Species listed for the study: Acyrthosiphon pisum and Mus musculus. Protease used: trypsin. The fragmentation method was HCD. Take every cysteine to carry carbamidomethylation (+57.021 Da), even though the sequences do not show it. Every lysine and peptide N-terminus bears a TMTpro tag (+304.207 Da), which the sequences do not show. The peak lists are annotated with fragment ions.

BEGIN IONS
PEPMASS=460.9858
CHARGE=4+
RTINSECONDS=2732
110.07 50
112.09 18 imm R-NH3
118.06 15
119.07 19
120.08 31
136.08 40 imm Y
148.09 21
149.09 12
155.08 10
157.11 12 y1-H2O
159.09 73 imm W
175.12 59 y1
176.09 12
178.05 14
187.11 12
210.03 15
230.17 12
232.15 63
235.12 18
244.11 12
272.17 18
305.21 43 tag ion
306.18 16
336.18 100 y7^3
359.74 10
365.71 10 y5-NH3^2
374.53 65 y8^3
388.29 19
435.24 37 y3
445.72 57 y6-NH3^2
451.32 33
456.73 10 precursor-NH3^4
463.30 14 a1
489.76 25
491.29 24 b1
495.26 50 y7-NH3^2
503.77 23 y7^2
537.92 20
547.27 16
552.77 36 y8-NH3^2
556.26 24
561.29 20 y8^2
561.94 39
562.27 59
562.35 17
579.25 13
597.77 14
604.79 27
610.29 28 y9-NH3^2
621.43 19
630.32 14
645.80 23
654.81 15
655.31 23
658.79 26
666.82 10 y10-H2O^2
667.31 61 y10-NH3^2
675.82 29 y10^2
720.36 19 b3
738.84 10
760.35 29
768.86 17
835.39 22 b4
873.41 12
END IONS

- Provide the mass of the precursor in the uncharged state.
  1839.914 Da. Working: subtract the proton mass 1.00728 from the m/z, then multiply by 4.

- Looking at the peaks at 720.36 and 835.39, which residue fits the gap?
  gap=115.03; residue=aspartate (D); residue mass=115.03

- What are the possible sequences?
  WNDDVCRRPYR
Confidence: fairly confident, 95%
Could also be: none

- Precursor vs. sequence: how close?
  With a calculated m/z of 460.9854, the error comes to +1.0 ppm.

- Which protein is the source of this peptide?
  Asialoglycoprotein receptor 1 (Asgr1, P34927, Mus musculus), residues 263 to 273.

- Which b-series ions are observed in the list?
  b1, b3 and b4.